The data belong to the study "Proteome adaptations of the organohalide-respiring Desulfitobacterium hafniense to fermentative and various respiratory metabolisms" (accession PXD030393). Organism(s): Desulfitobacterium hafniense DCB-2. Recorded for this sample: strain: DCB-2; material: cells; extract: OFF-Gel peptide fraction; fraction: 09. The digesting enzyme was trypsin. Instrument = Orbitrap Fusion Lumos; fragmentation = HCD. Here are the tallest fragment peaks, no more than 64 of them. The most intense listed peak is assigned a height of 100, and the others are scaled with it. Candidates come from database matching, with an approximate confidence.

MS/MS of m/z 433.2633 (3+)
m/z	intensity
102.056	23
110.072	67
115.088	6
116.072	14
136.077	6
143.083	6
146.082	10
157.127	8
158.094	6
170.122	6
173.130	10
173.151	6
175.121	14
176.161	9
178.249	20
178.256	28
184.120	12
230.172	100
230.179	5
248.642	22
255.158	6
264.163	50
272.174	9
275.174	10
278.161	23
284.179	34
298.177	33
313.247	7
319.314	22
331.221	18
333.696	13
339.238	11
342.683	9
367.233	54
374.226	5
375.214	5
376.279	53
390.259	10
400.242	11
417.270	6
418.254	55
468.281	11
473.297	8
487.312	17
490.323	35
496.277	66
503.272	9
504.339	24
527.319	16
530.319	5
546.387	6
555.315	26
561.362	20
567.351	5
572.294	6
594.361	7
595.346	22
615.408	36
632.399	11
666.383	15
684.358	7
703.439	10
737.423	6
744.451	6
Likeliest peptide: [+229.1629]-HEVAAANK[+229.1629]
Est. probability: 0.99
Monoisotopic mass: 1296.7556 Da
Mass error: +9.6 ppm
Intensity explained: 50%
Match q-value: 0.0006
From protein: Methyl-accepting chemotaxis sensory transducer (Dhaf_3774, B8FRN0)
Taxon: Desulfitobacterium hafniense
Specificity: one end was not made by the enzyme
Annotation:
376.279,y1
490.323,y2
561.362,y3
632.399,y4
703.439,y5
367.233,b1
184.120,b1++
496.277,b2
248.642,b2++
595.346,b3
298.177,b3++
666.383,b4
333.696,b4++
737.423,b5
473.297,y2-NH3
339.238,a1
468.281,a2
567.351,a3
102.056,immonium E
110.072,immonium H
230.172,cleaved tag